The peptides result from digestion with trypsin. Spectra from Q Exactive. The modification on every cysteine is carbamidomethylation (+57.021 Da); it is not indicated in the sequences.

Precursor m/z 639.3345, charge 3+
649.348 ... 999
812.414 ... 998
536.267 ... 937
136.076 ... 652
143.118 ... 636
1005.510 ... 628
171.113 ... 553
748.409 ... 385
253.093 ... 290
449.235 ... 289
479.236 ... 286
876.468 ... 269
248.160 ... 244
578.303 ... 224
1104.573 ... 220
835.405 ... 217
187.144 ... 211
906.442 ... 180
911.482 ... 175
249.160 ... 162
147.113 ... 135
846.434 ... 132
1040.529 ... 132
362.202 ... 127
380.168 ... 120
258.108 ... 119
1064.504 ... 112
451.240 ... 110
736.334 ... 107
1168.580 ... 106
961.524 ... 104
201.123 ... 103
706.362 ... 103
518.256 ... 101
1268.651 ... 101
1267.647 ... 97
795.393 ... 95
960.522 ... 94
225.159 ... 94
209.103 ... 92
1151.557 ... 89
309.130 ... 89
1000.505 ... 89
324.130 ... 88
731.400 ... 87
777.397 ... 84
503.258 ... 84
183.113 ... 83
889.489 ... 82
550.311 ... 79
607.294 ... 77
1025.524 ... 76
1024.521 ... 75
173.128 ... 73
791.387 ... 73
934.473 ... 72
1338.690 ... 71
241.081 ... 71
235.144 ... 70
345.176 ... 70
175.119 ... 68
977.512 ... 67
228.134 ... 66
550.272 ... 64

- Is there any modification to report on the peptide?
  None to report.

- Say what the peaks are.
  y1 +K: 147.113
y2 +T: 248.160
y3 +N: 362.202
y4 +S: 449.235
y5 +S: 536.267
y7 +YL: 812.414
y8 +V: 911.482
y9 +E: 1040.529
y10 +Q: 1168.580
y12 +AV: 1338.690
y14^2 +NH: 795.393
b2 +VA: 171.113
b6: 578.303
b8 +AV: 748.409
b9 +Q: 876.468
b10 +E: 1005.510
b10^2: 503.258
b11 +V: 1104.573
b12 +Y: 1267.647
y3-NH3: 345.176
y5-H2O: 518.256
y10-NH3: 1151.557
a2: 143.118
a6: 550.311
a10: 977.512
int(LS-CO): 173.128
int(LS-H2O): 183.113
int(LS): 201.123
int(HA): 209.103
int(VQ): 228.134
int(QE): 258.108
int(GNH): 309.130
int(GNHA): 380.168
immonium Y: 136.076
b12 isotope: 1268.651

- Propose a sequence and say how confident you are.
  * VAVGNHAVQEVYLSSNTK (confident)

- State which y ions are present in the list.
  y1, y2, y3, y4, y5, y7, y8, y9, y10, y12 and y14.

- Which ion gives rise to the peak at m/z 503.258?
  For m/z 503.258, the assignment is b10^2: the first 10 residues (VAVGNHAVQE), charge 2+.